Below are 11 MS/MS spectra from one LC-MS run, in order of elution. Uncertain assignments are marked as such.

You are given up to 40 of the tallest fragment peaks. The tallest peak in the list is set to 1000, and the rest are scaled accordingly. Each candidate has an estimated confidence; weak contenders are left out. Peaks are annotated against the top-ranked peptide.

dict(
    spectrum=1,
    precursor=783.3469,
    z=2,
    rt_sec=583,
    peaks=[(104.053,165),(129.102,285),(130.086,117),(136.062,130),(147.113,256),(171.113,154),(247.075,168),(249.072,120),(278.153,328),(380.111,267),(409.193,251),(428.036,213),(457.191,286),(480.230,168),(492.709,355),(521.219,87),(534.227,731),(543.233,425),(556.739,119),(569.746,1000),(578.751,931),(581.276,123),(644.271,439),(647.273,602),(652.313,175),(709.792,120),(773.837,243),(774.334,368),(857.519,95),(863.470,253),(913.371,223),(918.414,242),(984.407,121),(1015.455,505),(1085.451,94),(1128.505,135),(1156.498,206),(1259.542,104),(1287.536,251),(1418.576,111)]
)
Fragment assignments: 104.053 immonium M, 129.102 y1-H2O, 130.086 y1-NH3, 147.113 y1, 278.153 y2, 409.193 y3, 457.191 b8^2+, 480.230 y4, 492.709 b9^2+, 534.227 b10-H2O^2+, 543.233 b10^2+, 569.746 b11-H2O^2+, 578.751 b11^2+, 581.276 y5, 644.271 b12^2+, 647.273 b6, 652.313 y6, 709.792 b13^2+, 773.837 parent-H2O^2+, 774.334 parent-NH3^2+, 913.371 b8, 918.414 y8, 984.407 b9, 1085.451 b10, 1128.505 a11, 1156.498 b11, 1259.542 a12, 1287.536 b12, 1418.576 b13
Candidate sequences:
#1 NRSSSDHEATAMMK picked at isotope +1 (firm, 99%)
PTMs: none | Theoretical neutral mass: 1563.6770 Da | Species: Homo sapiens

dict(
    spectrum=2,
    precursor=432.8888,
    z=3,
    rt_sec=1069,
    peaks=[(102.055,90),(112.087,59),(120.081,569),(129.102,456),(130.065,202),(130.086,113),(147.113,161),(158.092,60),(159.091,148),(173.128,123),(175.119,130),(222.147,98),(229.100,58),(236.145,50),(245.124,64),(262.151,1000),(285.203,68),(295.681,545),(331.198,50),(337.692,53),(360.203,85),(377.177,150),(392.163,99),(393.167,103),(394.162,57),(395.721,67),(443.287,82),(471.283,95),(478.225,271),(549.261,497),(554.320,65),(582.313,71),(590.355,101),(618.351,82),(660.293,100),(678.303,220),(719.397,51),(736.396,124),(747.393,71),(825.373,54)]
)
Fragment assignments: 102.055 immonium E, 112.087 immonium R-NH3, 120.081 immonium F, 158.092 y1-NH3, 159.091 immonium W, 175.119 y1, 236.145 b3^2+, 245.124 y2-NH3, 262.151 y2, 285.203 b2, 377.177 y3, 443.287 a3, 471.283 b3, 478.225 y4, 549.261 y5, 590.355 a4, 618.351 b4, 660.293 y6-H2O, 678.303 y6, 719.397 a5, 747.393 b5, 825.373 y7
Candidate sequences:
#1 RKWFEATDSR picked at isotope +1 (firm, 99%)
PTMs: none | Theoretical neutral mass: 1294.6418 Da | Species: Homo sapiens

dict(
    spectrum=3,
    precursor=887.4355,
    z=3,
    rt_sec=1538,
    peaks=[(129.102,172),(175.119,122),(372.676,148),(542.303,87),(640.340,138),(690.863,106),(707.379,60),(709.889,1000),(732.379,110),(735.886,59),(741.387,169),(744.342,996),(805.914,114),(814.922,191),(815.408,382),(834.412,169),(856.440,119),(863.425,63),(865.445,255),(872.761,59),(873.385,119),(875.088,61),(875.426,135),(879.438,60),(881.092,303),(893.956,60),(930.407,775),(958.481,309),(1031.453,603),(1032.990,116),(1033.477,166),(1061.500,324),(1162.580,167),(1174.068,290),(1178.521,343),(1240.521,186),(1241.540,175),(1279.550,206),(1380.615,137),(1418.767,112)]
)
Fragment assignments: 175.119 y1, 372.676 y6^2+, 640.340 b14^2+, 690.863 b15^2+, 732.379 b16-H2O^2+, 741.387 b16^2+, 744.342 y6, 805.914 b17-H2O^2+, 814.922 b17^2+, 834.412 y24^3+, 856.440 b18-H2O^2+, 863.425 y25^3+, 865.445 b18^2+, 873.385 y7, 881.092 parent-H2O^3+, 893.956 b19^2+, 930.407 y8, 958.481 b20^2+, 1031.453 y9, 1032.990 y19^2+, 1061.500 y20^2+, 1174.068 y22^2+, 1178.521 y10, 1380.615 y12
Candidate sequences:
#1 ASGPPKGPSRASSVTTFTGEPNTC(+57.02)PR picked at isotope +1 (good, 90%)
PTMs: carbamidomethylation on C24 | Theoretical neutral mass: 2658.2820 Da | Species: Homo sapiens

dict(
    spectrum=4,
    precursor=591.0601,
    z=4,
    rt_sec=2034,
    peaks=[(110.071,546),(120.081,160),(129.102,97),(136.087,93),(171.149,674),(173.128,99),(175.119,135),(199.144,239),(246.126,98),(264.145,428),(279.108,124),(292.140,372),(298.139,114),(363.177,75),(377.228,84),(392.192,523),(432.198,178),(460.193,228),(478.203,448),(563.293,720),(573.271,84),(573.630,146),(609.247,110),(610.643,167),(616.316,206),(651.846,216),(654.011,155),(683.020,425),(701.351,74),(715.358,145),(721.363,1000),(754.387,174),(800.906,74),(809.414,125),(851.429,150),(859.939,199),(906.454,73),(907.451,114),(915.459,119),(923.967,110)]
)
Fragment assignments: 171.149 a2, 175.119 y1, 199.144 b2, 573.630 y15^3+, 616.316 y16^3+, 651.846 y11^2+, 654.011 y17^3+, 683.020 y18^3+, 721.363 y19^3+, 754.387 y20^3+, 800.906 y14-NH3^2+, 809.414 y14^2+, 851.429 y15-NH3^2+, 859.939 y15^2+, 915.459 y16-NH3^2+, 923.967 y16^2+
Candidate sequences:
#1 VVDSLQTSLDAETRSRNEALR picked at isotope +1 (good, 90%)
PTMs: none | Theoretical neutral mass: 2359.2092 Da | Species: Homo sapiens

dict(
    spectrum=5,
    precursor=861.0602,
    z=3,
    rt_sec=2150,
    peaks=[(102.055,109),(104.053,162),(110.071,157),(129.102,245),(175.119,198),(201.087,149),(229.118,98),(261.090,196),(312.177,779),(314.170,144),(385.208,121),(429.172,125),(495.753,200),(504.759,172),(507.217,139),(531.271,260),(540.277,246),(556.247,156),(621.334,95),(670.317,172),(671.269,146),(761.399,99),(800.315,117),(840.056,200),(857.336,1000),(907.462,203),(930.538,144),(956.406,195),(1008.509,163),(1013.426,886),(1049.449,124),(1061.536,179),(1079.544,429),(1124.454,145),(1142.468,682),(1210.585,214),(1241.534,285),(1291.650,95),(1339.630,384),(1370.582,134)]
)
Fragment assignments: 102.055 immonium E, 104.053 immonium M, 110.071 immonium H, 175.119 y1, 201.087 b2, 229.118 int EV, 261.090 int ME, 312.177 y2, 314.170 b3, 385.208 b4, 429.172 y7^2+, 495.753 b10-H2O^2+, 504.759 b10^2+, 507.217 y9^2+, 531.271 b11-H2O^2+, 540.277 b11^2+, 556.247 y4, 621.334 b6, 670.317 b13^2+, 671.269 y5, 761.399 b8-H2O, 800.315 y6, 857.336 y7, 907.462 b9, 956.406 y8, 1008.509 b10, 1013.426 y9, 1061.536 b11-H2O, 1079.544 b11, 1124.454 y10-H2O, 1142.468 y10, 1210.585 b12, 1241.534 y11, 1339.630 b13, 1370.582 y12
Candidate sequences:
#1 AELAVHSAQTAMEVEGVGEDEDHR picked at isotope +1 (firm, 99%)
PTMs: none | Theoretical neutral mass: 2579.1558 Da | Species: Homo sapiens

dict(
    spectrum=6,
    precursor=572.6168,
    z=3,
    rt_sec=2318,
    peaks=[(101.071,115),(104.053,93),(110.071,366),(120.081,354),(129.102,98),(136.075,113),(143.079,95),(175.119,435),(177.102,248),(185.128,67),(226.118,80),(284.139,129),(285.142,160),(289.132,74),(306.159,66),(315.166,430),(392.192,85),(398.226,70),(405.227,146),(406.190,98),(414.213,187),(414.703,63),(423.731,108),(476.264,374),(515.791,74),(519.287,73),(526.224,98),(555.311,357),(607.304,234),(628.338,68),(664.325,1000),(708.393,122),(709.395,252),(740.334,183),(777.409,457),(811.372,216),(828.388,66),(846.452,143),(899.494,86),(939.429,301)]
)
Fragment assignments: 101.071 immonium Q, 104.053 immonium M, 110.071 immonium H, 136.075 immonium Y, 175.119 y1, 289.132 y2-NH3, 306.159 y2, 405.227 y3, 406.190 b7^2+, 414.213 b3, 476.264 y4, 526.224 int PNN(+0.98)AQ, 607.304 y5, 664.325 y6, 740.334 b6, 777.409 y7, 811.372 b7, 939.429 b8
Candidate sequences:
#1 LYHPNN(+0.98)AQLGMAVMR (tentative, 55%)
#2 LYHPN(+0.98)NAQLGMAVMR (tentative, 45%)
The doubt is over which residue is modified.
Species: Homo sapiens

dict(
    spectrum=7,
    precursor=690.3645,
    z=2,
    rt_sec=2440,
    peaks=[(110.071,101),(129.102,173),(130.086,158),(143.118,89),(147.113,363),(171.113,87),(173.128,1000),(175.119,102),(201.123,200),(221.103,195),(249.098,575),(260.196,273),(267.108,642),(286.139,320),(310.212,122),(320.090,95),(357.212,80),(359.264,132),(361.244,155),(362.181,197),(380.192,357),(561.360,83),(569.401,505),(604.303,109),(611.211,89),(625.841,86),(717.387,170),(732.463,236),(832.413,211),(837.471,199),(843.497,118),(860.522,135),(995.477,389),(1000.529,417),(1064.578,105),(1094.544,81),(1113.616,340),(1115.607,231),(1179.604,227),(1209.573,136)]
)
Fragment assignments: -
Candidate sequences: not identified

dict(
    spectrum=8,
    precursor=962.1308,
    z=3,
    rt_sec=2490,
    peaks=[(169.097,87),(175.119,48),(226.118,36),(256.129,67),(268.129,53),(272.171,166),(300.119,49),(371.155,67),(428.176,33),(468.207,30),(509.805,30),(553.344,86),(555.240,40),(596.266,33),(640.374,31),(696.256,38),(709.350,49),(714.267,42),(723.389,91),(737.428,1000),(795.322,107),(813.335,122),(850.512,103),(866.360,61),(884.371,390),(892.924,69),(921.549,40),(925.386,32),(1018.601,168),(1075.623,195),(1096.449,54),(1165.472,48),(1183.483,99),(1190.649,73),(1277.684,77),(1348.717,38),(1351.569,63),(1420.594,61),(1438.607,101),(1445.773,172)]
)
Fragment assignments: 169.097 int AP, 175.119 y1, 226.118 int GPA, 256.129 int SPA, 272.171 y2, 300.119 int PDS, 371.155 int APDS, 428.176 int PASDG, 468.207 int PDSPA, 509.805 y10^2+, 553.344 y5, 555.240 int PDSPAS, 640.374 y6, 696.256 b7-H2O, 714.267 b7, 723.389 y15^2+, 737.428 y7, 795.322 b8-H2O, 813.335 b8, 850.512 y8, 866.360 b9-H2O, 884.371 b9, 921.549 y9, 1018.601 y10, 1075.623 y11, 1096.449 b11, 1165.472 b12-H2O, 1183.483 b12, 1190.649 y12, 1277.684 y13, 1348.717 y14, 1351.569 b14, 1420.594 b15-H2O, 1438.607 b15, 1445.773 y15
Candidate sequences:
#1 SEHSN(+0.98)GTVAPDSPASPASDGPALPSPAIPR picked at isotope +1 (good, 90%)
PTMs: deamidation on N5 | Theoretical neutral mass: 2882.3682 Da | Species: Homo sapiens

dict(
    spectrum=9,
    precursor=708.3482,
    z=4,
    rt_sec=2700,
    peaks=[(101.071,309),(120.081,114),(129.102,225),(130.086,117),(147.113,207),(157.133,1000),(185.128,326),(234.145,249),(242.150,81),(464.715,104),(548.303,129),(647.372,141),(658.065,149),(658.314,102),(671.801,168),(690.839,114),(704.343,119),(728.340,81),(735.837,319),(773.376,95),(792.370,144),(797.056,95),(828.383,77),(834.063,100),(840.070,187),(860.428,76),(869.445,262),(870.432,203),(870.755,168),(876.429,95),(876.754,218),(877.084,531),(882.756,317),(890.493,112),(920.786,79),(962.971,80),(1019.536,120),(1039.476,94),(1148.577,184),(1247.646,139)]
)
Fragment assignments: 101.071 immonium Q, 129.102 y1-H2O, 130.086 y1-NH3, 147.113 y1, 157.133 a2, 185.128 b2, 234.145 y2, 242.150 int LQ, 548.303 y5, 647.372 y6, 671.801 b12^2+, 728.340 b13^2+, 773.376 y20^3+, 792.370 b14^2+, 797.056 y21^3+, 840.070 y22^3+, 882.756 y23^3+, 890.493 y8, 962.971 y17^2+, 1019.536 y9, 1148.577 y10, 1247.646 y11
Candidate sequences:
#1 ALQEAHQQALDDLQVEEDKVNSLSK with a sodium ion in place of a proton (+21.982 Da); the site is not settled (good, 90%)
Species: Homo sapiens

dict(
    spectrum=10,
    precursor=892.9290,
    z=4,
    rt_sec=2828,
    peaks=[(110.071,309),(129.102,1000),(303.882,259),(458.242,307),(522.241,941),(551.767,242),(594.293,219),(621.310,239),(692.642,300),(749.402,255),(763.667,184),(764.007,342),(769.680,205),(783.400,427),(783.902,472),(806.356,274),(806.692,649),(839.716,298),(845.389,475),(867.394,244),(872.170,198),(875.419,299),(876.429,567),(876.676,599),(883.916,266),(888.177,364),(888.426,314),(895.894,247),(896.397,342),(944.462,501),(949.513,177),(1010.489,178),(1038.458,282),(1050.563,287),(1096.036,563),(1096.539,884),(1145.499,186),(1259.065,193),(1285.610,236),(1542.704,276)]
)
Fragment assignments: 110.071 immonium H, 129.102 y1-H2O, 458.242 y4-CH4SO, 522.241 y4, 594.293 b9^2+, 621.310 y5, 749.402 y6, 763.667 b18^3+, 764.007 b18^3+ M+1, 806.356 b19^3+, 806.692 b19^3+ M+1, 845.389 b6, 895.894 b14^2+, 896.397 b14^2+ M+1, 944.462 b7, 949.513 y8, 1010.489 y17^2+, 1050.563 y9
Candidate sequences:
#1 WERPFEVKDTEEEDFHVDQVTTVKVPMM(+15.99)K picked at isotope +3 (tentative, 45%)
#2 WERPFEVKDTEEEDFHVDQVTTVKVPM(+15.99)MK picked at isotope +3 (speculative, 35%)
#3 WERPFEVKDTEEEDFHVDQ(+0.98)VTTVKVPMM(+15.99)K picked at isotope +2 (speculative, 5%)
Species: Homo sapiens

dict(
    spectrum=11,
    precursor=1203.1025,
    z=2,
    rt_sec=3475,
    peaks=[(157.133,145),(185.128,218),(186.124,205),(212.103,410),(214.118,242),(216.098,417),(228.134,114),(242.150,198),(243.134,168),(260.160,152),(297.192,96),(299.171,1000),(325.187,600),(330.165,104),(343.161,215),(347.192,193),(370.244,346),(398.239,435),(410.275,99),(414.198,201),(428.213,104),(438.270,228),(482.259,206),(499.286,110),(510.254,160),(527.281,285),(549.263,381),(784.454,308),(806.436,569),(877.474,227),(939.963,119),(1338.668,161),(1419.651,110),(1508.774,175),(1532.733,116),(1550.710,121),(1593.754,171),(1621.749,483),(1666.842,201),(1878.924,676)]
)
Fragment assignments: -
Candidate sequences: unknown

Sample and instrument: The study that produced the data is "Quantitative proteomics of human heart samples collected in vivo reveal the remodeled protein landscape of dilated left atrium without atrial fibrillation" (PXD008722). Origin (species): Homo sapiens. Sample details: material: right atrium biopsy; clinical group: mitral valve regurgitation; fraction: 2. The proteins had been digested by trypsin. Mass spectrometer: Q Exactive. Fragmentation method: HCD.